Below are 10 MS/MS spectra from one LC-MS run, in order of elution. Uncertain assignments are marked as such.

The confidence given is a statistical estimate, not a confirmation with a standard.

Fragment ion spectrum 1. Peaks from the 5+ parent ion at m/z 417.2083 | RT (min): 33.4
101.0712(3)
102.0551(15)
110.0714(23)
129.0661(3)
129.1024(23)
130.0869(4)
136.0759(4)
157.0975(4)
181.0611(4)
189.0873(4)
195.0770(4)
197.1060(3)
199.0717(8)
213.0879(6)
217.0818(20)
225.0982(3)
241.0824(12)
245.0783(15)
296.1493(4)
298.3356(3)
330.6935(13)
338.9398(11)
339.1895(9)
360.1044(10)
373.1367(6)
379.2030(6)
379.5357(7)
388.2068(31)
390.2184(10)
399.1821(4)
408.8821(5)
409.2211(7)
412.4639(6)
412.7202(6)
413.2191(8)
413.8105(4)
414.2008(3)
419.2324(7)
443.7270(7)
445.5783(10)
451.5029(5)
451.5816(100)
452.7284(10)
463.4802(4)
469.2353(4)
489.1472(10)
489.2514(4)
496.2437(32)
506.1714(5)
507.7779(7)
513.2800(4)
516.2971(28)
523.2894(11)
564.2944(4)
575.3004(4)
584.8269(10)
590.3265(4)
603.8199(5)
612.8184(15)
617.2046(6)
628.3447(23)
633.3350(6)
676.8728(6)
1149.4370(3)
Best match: DEDEQIPSHPPRRPSHGK, probability 90%
Elemental formula: C87H136N30O30 | Precursor mass error: +0.6 ppm | Residues the ladder does not order: D1-E2, P10-K18
Interpreted peaks: 516.2971 (y9 2+), 584.8269 (y10 2+), 390.2184 (y10 3+), 628.3447 (y11 2+), 419.2324 (y11 3+), 676.8728 (y12 2+), 451.5816 (y12 3+), 245.0783 (b2), 360.1044 (b3), 489.1472 (b4), 617.2046 (b5), 129.1024 (y1-H2O), 130.0869 (y1-NH3), 507.7779 (y9-NH3 2+), 217.0818 (a2), 413.8105 (parent-NH3 5+), 225.0982 (internal SH), 373.1367 (internal DEQ), 101.0712 (imm. Q), 102.0551 (imm. E), 110.0714 (imm. H)

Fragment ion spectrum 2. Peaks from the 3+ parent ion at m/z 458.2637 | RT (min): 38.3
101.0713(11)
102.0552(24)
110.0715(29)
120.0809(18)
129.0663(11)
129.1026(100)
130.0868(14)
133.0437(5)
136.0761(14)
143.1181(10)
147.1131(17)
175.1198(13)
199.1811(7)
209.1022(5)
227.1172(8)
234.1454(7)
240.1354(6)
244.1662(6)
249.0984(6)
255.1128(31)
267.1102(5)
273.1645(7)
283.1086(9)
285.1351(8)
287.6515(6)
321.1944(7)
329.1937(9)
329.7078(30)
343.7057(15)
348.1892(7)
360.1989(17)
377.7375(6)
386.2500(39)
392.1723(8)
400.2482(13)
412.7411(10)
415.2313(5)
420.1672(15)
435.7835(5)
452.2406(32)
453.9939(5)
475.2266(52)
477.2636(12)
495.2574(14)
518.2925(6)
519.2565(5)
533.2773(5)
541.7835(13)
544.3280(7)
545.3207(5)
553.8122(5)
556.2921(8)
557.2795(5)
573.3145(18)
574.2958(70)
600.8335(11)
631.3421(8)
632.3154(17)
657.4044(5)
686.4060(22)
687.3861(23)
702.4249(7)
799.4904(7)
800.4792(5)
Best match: C[Carbamidomethyl]KKGVLIVN[Deamidated]NAR, probability 98%
Elemental formula: C58H105N19O17S | Precursor mass error: +2.6 ppm | Residues the ladder does not order: C1-V5, N10-A11
Interpreted peaks: 175.1198 (y1), 360.1989 (y3), 475.2266 (y4), 574.2958 (y5), 287.6515 (y5 2+), 687.3861 (y6), 573.3145 (b5), 686.4060 (b6), 343.7057 (b6 2+), 799.4904 (b7), 400.2482 (b7 2+), 556.2921 (b5-NH3), 133.0437 (a1), 545.3207 (a5)

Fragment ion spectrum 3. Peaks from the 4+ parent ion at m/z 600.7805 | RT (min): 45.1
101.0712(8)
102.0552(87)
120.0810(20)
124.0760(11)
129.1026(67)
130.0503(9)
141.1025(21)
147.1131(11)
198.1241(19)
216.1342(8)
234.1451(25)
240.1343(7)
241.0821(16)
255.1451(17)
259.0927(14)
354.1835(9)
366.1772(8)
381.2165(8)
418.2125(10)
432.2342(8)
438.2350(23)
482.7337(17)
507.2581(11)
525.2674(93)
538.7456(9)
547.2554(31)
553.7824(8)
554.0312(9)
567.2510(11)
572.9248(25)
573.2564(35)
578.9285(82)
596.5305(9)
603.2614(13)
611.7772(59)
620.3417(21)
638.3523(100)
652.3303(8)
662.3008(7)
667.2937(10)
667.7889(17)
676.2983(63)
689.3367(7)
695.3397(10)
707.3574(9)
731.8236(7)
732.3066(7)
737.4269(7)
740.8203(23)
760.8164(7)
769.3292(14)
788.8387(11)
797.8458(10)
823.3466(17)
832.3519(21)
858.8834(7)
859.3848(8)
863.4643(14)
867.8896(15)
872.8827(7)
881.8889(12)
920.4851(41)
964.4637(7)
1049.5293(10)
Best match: KQGQHQQEEEEEGGS[Dehydrated]VLSGFSK, probability 85%
Elemental formula: C100H154N30O39 | Precursor mass error: -2.5 ppm | Residues the ladder does not order: K1-Q6
Interpreted peaks: 147.1131 (y1), 234.1451 (y2), 381.2165 (y3), 438.2350 (y4), 525.2674 (y5), 638.3523 (y6), 737.4269 (y7), 863.4643 (y9), 432.2342 (y9 2+), 920.4851 (y10), 1049.5293 (y11), 707.3574 (b6), 354.1835 (b6 2+), 418.2125 (b7 2+), 964.4637 (b8), 482.7337 (b8 2+), 547.2554 (b9 2+), 611.7772 (b10 2+), 676.2983 (b11 2+), 740.8203 (b12 2+), 769.3292 (b13 2+), 797.8458 (b14 2+), 832.3519 (b15 2+), 881.8889 (b16 2+), 129.1026 (y1-H2O), 216.1342 (y2-H2O), 507.2581 (y5-H2O), 620.3417 (y6-H2O), 240.1343 (b2-NH3), 120.0810 (b2-H2O 2+), 538.7456 (b9-NH3 2+), 603.2614 (b10-NH3 2+), 667.2937 (b11-H2O 2+), 667.7889 (b11-NH3 2+), 732.3066 (b12-NH3 2+), 760.8164 (b13-NH3 2+), 788.8387 (b14-H2O 2+), 823.3466 (b15-H2O 2+), 872.8827 (b16-H2O 2+), 596.5305 (parent-NH3 4+), 241.0821 (internal EE-H2O), 259.0927 (internal EE), 101.0712 (imm. Q), 102.0552 (imm. E)

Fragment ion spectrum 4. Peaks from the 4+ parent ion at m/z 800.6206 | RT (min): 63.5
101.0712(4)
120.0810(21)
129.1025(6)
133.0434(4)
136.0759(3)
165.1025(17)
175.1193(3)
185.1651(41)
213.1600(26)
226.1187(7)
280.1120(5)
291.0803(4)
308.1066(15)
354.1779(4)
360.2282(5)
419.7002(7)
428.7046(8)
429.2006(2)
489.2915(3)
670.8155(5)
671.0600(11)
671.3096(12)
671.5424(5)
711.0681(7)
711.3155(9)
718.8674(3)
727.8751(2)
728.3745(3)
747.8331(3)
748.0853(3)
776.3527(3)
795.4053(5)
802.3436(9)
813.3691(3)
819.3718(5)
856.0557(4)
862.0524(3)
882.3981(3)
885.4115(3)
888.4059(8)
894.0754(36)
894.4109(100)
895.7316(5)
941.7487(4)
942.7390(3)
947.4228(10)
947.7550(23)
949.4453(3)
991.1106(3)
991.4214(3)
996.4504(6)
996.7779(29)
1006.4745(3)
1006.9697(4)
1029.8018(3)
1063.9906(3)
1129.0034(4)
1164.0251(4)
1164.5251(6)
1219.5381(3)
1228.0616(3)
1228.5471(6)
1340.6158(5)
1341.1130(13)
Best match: unidentified

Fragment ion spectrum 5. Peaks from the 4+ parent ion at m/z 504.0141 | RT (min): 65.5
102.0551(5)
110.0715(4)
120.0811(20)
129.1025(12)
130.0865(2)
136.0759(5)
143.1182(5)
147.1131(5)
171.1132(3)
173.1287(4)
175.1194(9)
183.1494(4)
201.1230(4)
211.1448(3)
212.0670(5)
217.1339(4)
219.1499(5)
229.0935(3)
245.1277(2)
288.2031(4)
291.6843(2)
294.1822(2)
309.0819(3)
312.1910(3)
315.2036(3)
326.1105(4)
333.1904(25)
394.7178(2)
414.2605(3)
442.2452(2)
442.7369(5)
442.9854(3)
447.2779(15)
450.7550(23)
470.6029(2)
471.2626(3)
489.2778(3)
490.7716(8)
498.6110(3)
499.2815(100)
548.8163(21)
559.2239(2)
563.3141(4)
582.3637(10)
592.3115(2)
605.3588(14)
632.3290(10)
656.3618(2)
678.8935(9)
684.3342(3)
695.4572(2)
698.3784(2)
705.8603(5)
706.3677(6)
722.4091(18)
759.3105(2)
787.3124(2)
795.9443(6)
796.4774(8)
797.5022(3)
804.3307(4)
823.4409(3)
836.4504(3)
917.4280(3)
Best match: NNN[Ammonia-loss]PFSFLVPPKESQRR, probability 60% / N[Ammonia-loss]NNPFSFLVPPKESQRR, probability 5% / NN[Ammonia-loss]NPFSFLVPPKESQRR, probability 5%
The site of the modification is ambiguous.
Interpreted peaks (best match): 175.1194 (y1), 450.7550 (y7 2+), 499.2815 (y8 2+), 333.1904 (y8 3+), 548.8163 (y9 2+), 605.3588 (y10 2+), 678.8935 (y11 2+), 722.4091 (y12 2+), 795.9443 (y13 2+), 563.3141 (y14 3+), 229.0935 (b2), 326.1105 (b3), 804.3307 (b7), 490.7716 (y8-NH3 2+), 212.0670 (b2-NH3), 309.0819 (b3-NH3), 787.3124 (b7-NH3), 217.1339 (internal PF-CO), 245.1277 (internal PF), 294.1822 (internal VPP), 592.3115 (internal PFSFL), 102.0551 (imm. E), 120.0811 (imm. F)

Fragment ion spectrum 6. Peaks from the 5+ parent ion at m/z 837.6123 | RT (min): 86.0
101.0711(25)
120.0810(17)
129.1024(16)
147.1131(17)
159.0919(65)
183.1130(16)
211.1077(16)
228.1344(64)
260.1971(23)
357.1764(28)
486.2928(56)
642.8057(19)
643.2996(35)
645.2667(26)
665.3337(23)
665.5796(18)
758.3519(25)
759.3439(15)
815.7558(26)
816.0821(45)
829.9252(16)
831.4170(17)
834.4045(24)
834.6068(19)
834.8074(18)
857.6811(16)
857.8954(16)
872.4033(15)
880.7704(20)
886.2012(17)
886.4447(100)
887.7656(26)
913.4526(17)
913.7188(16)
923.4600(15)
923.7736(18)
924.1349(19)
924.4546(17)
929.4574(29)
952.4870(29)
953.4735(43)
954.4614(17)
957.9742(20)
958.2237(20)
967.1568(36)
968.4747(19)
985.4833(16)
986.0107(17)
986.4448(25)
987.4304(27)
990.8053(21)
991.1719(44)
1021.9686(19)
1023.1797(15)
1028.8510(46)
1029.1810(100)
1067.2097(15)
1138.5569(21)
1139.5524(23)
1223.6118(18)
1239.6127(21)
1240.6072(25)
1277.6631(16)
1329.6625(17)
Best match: LNEC[Carbamidomethyl]QLNNLNALEPDHRVESEGGLIQTWN[Deamidated]SQHPELK, probability 45% / LNEC[Carbamidomethyl]QLNNLNALEPDHRVESEGGLIQTWNSQ[Deamidated]HPELK, probability 25% / LNEC[Carbamidomethyl]QLNNLNALEPDHRVESEGGLIQ[Deamidated]TWNSQHPELK, probability 5%
The site of the modification is ambiguous.
Interpreted peaks (best match): 147.1131 (y1), 260.1971 (y2), 486.2928 (y4), 953.4735 (y8), 1139.5524 (y9), 1240.6072 (y10), 1223.6118 (y21 2+), 816.0821 (y21 3+), 1329.6625 (y23 2+), 991.1719 (y26 3+), 1029.1810 (y27 3+), 228.1344 (b2), 357.1764 (b3), 645.2667 (b5), 758.3519 (b6), 872.4033 (b7), 986.4448 (b8), 129.1024 (y1-H2O), 954.4614 (y17-NH3 2+), 211.1077 (b2-NH3), 101.0711 (imm. Q), 159.0919 (imm. W)

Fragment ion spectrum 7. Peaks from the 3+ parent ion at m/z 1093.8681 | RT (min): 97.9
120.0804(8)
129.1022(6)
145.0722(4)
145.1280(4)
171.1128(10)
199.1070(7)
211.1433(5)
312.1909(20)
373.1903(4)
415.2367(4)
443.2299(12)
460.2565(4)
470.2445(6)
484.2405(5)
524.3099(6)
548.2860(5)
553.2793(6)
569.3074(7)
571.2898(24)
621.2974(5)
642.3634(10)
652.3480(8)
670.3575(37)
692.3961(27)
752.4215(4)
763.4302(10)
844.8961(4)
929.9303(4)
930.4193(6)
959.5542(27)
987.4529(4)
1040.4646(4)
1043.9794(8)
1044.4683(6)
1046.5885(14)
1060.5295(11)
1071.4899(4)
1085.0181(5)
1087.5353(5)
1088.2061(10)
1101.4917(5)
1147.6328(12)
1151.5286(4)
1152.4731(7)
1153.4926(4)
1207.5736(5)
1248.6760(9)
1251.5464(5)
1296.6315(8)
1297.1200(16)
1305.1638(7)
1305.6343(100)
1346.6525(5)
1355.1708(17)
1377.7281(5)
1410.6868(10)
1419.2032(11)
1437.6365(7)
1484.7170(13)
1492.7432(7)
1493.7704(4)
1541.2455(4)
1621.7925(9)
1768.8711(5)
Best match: TPLMQVPVLVDLN[Deamidated]GNHLWVNC[Carbamidomethyl]EQHYSSK, probability 75% / TPLMQVPVLVDLNGN[Deamidated]HLWVNC[Carbamidomethyl]EQHYSSK, probability 15%
The site of the modification is ambiguous.
Interpreted peaks (best match): 484.2405 (y4), 621.2974 (y5), 1152.4731 (y9), 1251.5464 (y10), 1437.6365 (y11), 929.9303 (y15 2+), 1043.9794 (y17 2+), 1101.4917 (y18 2+), 1207.5736 (y20 2+), 1305.6343 (y22 2+), 1355.1708 (y23 2+), 1419.2032 (y24 2+), 1484.7170 (y25 2+), 1541.2455 (y26 2+), 199.1070 (b2), 312.1909 (b3), 443.2299 (b4), 571.2898 (b5), 670.3575 (b6), 129.1022 (y1-H2O), 1296.6315 (y22-H2O 2+), 1297.1200 (y22-NH3 2+), 1346.6525 (y23-NH3 2+), 1410.6868 (y24-NH3 2+), 553.2793 (b5-H2O), 652.3480 (b6-H2O), 171.1128 (a2), 415.2367 (a4), 642.3634 (a6), 1088.2061 (parent-NH3 3+), 211.1433 (internal PL), 373.1903 (internal LMQ), 470.2445 (internal PLMQ), 524.3099 (internal PVLVD)

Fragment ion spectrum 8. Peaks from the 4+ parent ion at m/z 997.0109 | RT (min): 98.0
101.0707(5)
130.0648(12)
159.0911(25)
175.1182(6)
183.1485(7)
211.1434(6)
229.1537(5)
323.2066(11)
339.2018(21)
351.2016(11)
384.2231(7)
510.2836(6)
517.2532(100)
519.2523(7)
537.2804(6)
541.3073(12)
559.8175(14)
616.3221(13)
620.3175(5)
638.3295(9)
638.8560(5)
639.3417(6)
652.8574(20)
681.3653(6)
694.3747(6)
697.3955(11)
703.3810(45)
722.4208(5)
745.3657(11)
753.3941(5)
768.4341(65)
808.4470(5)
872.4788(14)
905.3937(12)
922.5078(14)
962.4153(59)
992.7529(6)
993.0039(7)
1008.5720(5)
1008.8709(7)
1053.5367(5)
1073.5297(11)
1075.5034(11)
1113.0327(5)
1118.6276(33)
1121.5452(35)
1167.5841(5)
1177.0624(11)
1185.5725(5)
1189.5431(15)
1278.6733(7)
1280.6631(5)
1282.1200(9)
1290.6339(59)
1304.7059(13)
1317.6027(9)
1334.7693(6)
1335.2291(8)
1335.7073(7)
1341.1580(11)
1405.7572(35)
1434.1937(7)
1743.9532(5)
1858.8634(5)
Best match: GIRVN[Deamidated]GVAPGPVWTPIQPASKPAEMIQNLGC[Carbamidomethyl]EVPMNR, probability 95%
Elemental formula: C174H282N50O51S3 | Precursor mass error: -0.7 ppm | Residues the ladder does not order: G1-N5, G6-V7, P9-G10, P15-I16, P18-K21, P22-I26, P34-N36
Interpreted peaks: 175.1182 (y1), 517.2532 (y4), 616.3221 (y5), 745.3657 (y6), 905.3937 (y7), 962.4153 (y8), 1075.5034 (y9), 1189.5431 (y10), 1317.6027 (y11), 1858.8634 (y16), 1121.5452 (y20 2+), 1185.5725 (y21 2+), 1290.6339 (y23 2+), 1341.1580 (y24 2+), 1434.1937 (y25 2+), 541.3073 (b5), 697.3955 (b7), 768.4341 (b8), 922.5078 (b10), 510.2836 (b11 2+), 1118.6276 (b12), 559.8175 (b12 2+), 1304.7059 (b13), 652.8574 (b13 2+), 1405.7572 (b14), 703.3810 (b14 2+), 808.4470 (b16 2+), 1743.9532 (b17), 872.4788 (b17 2+), 1113.0327 (y20-NH3 2+), 1177.0624 (y21-NH3 2+), 1282.1200 (y23-NH3 2+), 694.3747 (b14-H2O 2+), 992.7529 (parent-NH3 4+), 183.1485 (internal PI-CO), 211.1434 (internal PI), 339.2018 (internal PIQ), 351.2016 (internal PGPV), 384.2231 (internal PASK), 537.2804 (internal PGPVW), 638.3295 (internal PGPVWT), 101.0707 (imm. Q), 159.0911 (imm. W), 993.0039 (parent-NH3 4+ 13C)

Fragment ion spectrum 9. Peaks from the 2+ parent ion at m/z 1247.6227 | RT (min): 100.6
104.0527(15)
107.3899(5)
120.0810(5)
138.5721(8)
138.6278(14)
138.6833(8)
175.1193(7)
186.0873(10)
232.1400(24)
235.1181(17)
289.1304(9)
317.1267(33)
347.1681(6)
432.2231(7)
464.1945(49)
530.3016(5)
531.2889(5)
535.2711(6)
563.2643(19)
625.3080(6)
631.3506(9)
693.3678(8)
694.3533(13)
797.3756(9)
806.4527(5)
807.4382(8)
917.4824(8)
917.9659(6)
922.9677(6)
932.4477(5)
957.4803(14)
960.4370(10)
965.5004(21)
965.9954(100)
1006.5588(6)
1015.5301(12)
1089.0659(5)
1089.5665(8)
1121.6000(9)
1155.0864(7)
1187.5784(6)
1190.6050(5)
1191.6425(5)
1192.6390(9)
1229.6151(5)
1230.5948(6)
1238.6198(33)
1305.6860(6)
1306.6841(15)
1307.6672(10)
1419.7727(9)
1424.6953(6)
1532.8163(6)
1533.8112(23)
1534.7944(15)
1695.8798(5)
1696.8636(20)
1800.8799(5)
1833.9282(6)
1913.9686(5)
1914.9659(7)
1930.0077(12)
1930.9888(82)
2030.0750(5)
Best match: NAMFVPHYNLNANSIIYALN[Deamidated]GR with an M+1 precursor, probability 90%
Elemental formula: C112H169N31O32S | Residues the ladder does not order: N1-A2, N13-I15, A18-L19
Interpreted peaks: 175.1193 (y1), 232.1400 (y2), 347.1681 (y3), 531.2889 (y5), 694.3533 (y6), 807.4382 (y7), 1121.6000 (y10), 1192.6390 (y11), 1306.6841 (y12), 1419.7727 (y13), 1533.8112 (y14), 1696.8636 (y15), 1833.9282 (y16), 917.4824 (y16 2+), 1930.9888 (y17), 965.9954 (y17 2+), 2030.0750 (y18), 1015.5301 (y18 2+), 1089.0659 (y19 2+), 186.0873 (b2), 317.1267 (b3), 464.1945 (b4), 563.2643 (b5), 797.3756 (b7), 960.4370 (b8), 1187.5784 (b10), 1913.9686 (y17-NH3), 957.4803 (y17-NH3 2+), 289.1304 (a3), 535.2711 (a5), 932.4477 (a8), 1238.6198 (parent-NH3 2+), 235.1181 (internal PH), 625.3080 (internal PHYNL), 104.0527 (imm. M), 120.0810 (imm. F), 1089.5665 (y19 2+ 13C), 1914.9659 (y17-NH3 13C)

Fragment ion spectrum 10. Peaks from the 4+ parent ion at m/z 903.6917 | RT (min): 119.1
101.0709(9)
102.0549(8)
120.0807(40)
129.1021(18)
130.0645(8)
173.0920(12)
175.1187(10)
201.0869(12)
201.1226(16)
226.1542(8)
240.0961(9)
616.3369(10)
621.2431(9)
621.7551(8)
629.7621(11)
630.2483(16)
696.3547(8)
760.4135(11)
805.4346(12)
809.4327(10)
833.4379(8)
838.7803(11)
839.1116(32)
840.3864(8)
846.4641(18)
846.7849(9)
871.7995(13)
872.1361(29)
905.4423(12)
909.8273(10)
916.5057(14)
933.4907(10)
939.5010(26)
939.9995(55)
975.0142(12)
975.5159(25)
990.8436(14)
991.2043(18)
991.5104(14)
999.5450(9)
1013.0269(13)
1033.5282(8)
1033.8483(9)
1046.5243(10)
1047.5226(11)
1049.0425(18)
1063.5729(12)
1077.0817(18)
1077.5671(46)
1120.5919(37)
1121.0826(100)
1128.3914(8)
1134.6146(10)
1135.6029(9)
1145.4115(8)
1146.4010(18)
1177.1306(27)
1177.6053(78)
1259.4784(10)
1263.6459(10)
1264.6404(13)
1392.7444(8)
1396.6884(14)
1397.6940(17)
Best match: QQEEENEGSNILSGFAPEFLKEAFGVNMQIVR with an M+1 precursor, probability 15% / QQEEEN[Deamidated]EGSNILSGFAPEFLKEAFGVNMQIVR, probability 5% / QQEEENEGSN[Deamidated]ILSGFAPEFLKEAFGVNMQIVR, probability 5%
Interpreted peaks (best match): 175.1187 (y1), 760.4135 (y6), 916.5057 (y8), 1063.5729 (y9), 1134.6146 (y10), 1263.6459 (y11), 939.5010 (y16 2+), 975.0142 (y17 2+), 1077.0817 (y19 2+), 1120.5919 (y20 2+), 1177.1306 (y21 2+), 1145.4115 (b10), 1046.5243 (y9-NH3), 240.0961 (b2-NH3), 1128.3914 (b10-NH3), 101.0709 (a1), 102.0549 (imm. E), 120.0807 (imm. F), 939.9995 (y16 2+ 13C), 975.5159 (y17 2+ 13C), 1047.5226 (y9-NH3 13C), 1264.6404 (y11 13C)

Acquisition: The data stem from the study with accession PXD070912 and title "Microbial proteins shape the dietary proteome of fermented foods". Conditions of this sample: material: tempeh; extract: SDS lysate, S-Trap tryptic peptides. Proteolytic enzyme: trypsin. Instrument: Orbitrap Exploris 480, HCD.